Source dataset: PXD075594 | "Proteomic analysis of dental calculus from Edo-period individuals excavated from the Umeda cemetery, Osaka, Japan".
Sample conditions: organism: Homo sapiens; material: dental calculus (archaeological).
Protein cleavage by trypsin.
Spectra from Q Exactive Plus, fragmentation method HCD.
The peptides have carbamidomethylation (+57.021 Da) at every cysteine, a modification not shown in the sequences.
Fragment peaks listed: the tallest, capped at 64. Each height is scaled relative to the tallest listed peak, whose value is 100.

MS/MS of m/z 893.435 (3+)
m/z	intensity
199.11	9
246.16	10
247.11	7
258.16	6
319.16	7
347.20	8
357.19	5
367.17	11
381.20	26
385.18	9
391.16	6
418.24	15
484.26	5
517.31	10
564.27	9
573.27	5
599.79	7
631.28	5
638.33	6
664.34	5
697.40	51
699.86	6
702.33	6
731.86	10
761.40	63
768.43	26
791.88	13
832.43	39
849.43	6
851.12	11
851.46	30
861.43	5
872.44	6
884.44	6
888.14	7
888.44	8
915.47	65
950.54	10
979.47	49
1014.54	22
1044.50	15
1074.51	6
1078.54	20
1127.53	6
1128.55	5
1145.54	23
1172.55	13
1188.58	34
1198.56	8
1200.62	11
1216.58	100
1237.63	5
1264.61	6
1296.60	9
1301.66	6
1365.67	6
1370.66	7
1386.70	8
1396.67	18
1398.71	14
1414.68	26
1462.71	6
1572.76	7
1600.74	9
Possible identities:
1. AASELGRTEETAPTWVM[Oxidation]APM[Oxidation]VATAR (confidence 0.99)
Elemental formula: C113H184N32O39S2 | Cleavages seen: 15 of 24 | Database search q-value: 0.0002 | Observed mass: 2677.283 Da | Stretches of unproven order: A1-E9, A24-R25
Ion assignments: 199.11 (internal PT), 246.16 (y2), 247.11 (internal VM[Oxidation]), 347.20 (y3), 367.17 (internal PTW-H2O), 381.20 (y7^2), 385.18 (internal PTW), 418.24 (y4), 484.26 (internal PTWV), 517.31 (y5), 564.27 (b11-H2O^2), 573.27 (b11^2), 599.79 (b12-H2O^2), 631.28 (internal PTWVM[Oxidation]), 664.34 (y6), 697.40 (y7-CH4SO), 699.86 (y13-CH4SO^2), 731.86 (y13^2), 761.40 (y7), 768.43 (y8-CH4SO), 791.88 (b15-H2O^2), 832.43 (y8), 915.47 (b9), 979.47 (y9), 1014.54 (y10-CH4SO), 1044.50 (b10), 1078.54 (y10), 1127.53 (b11-H2O), 1145.54 (b11), 1188.58 (a12), 1198.56 (b12-H2O), 1200.62 (y11-CH4SO), 1216.58 (b12), 1264.61 (y11), 1296.60 (b13-NH3), 1301.66 (y12-CH4SO), 1365.67 (y12), 1396.67 (b14-H2O), 1398.71 (y13-CH4SO), 1414.68 (b14), 1462.71 (y13), 1572.76 (a15), 1600.74 (b15)